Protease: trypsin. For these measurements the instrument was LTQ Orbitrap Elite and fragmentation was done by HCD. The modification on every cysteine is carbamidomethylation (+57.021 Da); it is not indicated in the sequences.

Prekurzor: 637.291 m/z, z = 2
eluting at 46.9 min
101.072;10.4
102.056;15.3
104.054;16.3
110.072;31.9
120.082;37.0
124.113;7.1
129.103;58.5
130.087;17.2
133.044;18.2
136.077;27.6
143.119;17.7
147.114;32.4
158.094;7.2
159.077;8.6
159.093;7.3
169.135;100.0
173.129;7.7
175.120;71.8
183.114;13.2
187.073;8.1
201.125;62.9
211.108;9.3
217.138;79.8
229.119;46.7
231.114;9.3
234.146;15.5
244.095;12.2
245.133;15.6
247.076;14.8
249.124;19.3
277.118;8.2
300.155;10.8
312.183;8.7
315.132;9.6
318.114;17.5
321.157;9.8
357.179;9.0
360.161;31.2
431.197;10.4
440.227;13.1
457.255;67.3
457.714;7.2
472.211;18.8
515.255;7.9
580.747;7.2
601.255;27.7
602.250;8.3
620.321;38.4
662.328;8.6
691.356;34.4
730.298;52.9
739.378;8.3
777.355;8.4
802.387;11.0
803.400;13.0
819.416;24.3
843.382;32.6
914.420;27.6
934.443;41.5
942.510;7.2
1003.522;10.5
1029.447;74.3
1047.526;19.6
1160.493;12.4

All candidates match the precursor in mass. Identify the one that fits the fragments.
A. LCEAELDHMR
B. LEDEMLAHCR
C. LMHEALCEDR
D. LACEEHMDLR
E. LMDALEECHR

The answer is E.

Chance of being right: 99%
Identified fragments:
102.056	immonium E
104.054	immonium M
110.072	immonium H
133.044	immonium C(cam)
158.094	y1-NH3
175.120	y1
217.138	a2
245.133	b2
300.155	internal DAL
312.183	y2
318.114	internal MDA
360.161	b3
431.197	b4
457.714	y7²⁺
472.211	y3
580.747	y9²⁺
601.255	y4
730.298	y5
843.382	y6
914.420	y7
1029.447	y8
1160.493	y9